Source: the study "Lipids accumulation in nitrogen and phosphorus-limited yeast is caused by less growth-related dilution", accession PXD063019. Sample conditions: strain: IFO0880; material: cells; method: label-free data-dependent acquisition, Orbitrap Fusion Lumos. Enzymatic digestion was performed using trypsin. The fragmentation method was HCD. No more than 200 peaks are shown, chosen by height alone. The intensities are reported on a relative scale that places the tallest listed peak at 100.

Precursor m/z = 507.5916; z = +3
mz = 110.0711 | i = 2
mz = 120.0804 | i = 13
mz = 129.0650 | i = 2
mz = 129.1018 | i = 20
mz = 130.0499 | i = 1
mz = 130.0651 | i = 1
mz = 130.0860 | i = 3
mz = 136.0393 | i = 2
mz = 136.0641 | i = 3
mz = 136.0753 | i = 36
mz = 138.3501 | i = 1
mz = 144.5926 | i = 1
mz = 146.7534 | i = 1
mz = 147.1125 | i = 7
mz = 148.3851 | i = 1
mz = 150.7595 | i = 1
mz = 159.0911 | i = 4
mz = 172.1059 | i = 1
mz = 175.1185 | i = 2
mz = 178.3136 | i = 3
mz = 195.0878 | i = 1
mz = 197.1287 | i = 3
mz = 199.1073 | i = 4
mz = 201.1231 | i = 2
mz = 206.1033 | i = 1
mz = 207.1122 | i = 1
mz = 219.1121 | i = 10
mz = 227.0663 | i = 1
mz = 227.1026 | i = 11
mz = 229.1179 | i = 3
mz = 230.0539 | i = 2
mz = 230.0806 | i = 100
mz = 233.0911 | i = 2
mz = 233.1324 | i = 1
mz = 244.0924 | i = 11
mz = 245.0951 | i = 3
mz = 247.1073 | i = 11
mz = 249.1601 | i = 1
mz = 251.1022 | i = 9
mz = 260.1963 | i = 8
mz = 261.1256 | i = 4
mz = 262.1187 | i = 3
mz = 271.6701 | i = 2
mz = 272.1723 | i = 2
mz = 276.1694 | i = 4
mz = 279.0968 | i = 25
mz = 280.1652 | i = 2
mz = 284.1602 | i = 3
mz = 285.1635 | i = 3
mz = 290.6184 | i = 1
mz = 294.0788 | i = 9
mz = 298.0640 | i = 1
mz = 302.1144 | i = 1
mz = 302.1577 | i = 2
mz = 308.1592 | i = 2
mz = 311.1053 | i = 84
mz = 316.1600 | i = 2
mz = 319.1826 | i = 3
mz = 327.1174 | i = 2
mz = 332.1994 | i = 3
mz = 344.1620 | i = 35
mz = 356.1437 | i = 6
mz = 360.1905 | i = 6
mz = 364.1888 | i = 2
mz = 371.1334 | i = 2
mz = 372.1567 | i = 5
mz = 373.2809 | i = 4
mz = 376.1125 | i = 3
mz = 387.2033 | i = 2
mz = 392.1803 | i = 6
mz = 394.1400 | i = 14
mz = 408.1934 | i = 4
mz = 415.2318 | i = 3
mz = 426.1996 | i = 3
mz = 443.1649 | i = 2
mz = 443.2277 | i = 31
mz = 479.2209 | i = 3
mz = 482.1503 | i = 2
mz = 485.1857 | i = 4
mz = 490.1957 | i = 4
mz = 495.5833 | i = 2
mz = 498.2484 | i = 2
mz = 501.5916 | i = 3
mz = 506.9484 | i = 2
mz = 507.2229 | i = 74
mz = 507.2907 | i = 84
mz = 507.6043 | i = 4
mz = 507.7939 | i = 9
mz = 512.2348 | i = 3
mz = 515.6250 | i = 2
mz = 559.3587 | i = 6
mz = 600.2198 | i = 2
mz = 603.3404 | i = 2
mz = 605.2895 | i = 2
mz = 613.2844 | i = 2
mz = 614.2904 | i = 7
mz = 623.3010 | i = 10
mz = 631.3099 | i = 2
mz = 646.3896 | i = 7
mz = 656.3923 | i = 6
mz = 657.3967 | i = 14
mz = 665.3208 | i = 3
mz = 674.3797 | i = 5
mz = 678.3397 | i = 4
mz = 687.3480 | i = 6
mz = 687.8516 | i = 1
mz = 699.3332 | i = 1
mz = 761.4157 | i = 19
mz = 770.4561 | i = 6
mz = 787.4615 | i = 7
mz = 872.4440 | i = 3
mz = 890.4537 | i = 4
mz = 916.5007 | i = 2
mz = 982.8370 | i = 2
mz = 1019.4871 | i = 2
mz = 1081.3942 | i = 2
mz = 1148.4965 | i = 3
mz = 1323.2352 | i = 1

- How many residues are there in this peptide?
  The peptide has 12 residues.

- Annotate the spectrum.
  y1 147.1125, y2 260.1963, y3 373.2809, y4 559.3587, y5 646.3896, y6 761.4157, y7 890.4537, y10 2+ 623.3010, y11 2+ 687.3480, b2 276.1694, b5 631.3099, b5 2+ 316.1600, y1-H2O 129.1018, y1-NH3 130.0860, y4-NH3 2+ 271.6701, y7-H2O 872.4440, y11-H2O 2+ 678.3397, p-H2O 3+ 501.5916, imm(F) 120.0804, imm(W) 159.0911, y11 2+ isotope 687.8516

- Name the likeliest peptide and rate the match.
  FKPEEEDSWILK
Est. probability: 0.99
Alternative assignments: nothing close

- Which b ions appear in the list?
  b2 and b5.